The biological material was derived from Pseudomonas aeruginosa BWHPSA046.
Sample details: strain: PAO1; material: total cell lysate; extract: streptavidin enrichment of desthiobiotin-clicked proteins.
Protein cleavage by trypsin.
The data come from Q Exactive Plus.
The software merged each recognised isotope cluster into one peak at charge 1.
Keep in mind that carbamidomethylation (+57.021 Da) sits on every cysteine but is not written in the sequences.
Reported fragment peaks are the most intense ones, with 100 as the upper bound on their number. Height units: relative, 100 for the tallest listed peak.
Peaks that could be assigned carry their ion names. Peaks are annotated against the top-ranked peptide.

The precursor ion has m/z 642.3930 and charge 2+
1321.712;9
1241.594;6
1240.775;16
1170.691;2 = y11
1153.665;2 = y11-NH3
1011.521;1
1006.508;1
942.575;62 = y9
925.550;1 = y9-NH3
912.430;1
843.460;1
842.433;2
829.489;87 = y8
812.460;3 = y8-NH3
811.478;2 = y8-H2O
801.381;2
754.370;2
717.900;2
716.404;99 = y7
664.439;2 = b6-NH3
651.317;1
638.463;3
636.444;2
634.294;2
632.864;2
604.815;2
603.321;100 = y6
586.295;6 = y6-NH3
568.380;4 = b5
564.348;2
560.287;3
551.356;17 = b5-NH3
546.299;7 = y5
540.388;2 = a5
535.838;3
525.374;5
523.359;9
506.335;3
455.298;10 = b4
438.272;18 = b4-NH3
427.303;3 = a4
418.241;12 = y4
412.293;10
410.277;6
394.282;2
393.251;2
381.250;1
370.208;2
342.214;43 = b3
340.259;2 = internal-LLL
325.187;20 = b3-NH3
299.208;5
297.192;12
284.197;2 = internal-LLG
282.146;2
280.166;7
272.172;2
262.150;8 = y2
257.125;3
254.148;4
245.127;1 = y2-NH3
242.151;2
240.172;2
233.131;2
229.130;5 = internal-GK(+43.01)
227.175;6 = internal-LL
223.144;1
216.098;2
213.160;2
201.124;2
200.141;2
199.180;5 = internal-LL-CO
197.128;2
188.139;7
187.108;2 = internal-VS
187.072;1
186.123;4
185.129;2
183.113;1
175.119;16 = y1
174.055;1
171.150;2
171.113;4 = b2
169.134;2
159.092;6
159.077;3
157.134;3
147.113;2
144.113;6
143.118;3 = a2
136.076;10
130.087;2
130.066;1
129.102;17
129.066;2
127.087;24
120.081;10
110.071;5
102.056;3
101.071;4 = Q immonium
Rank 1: LGK(+43.01)LLLGQGVSR (fairly confident)
Modifications: carbamylation on K3 | Formula: C56H102N18O16 | Bonds covered: 10 of 11 | Species: Pseudomonas aeruginosa | Precursor neutral mass: 1282.771 Da | Order taken from the database: G9-V10